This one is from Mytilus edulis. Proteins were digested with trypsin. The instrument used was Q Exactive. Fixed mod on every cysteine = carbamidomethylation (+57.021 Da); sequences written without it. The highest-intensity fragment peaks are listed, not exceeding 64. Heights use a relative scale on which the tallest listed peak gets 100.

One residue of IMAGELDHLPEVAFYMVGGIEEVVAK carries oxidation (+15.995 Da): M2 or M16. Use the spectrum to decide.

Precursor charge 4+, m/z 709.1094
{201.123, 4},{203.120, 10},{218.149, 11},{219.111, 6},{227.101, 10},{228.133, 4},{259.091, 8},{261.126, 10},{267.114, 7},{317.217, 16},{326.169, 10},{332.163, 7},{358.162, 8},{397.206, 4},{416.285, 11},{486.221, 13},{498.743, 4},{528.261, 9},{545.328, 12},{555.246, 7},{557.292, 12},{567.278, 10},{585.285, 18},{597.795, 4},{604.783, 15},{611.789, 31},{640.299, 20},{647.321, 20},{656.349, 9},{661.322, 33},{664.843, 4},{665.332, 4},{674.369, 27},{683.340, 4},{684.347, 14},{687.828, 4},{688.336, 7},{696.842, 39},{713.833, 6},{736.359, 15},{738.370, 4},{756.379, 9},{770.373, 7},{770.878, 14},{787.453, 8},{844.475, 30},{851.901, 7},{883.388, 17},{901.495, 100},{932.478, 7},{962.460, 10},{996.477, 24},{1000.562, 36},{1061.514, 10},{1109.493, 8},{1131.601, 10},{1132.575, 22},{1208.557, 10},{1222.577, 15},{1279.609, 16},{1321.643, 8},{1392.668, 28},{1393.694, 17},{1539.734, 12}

The signal assigned to b11²⁺ at 611.789, b12²⁺ at 661.322 and b13²⁺ at 696.842 is compatible with M2 and not with M16. The site is M2, that is, IM(ox)AGELDHLPEVAFYMVGGIEEVVAK.

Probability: 99%
Marked peaks:
201.123	y2-NH3
218.149	y2
219.111	internal AF
227.101	internal PE
228.133	internal GGI
259.091	internal EE
261.126	b2
317.217	y3
326.169	internal PEV
332.163	b3
358.162	internal ELD
397.206	internal PEVA
416.285	y4
498.743	b9²⁺
545.328	y5
611.789	b11²⁺
661.322	b12²⁺
674.369	y6
696.842	b13²⁺
770.373	b14²⁺
787.453	y7
844.475	y8
851.901	b15²⁺
883.388	b8
901.495	y9
932.478	b9-CH4SO
996.477	b9
1000.562	y10
1131.601	y11
1222.577	b11
1321.643	b12
1392.668	b13
1539.734	b14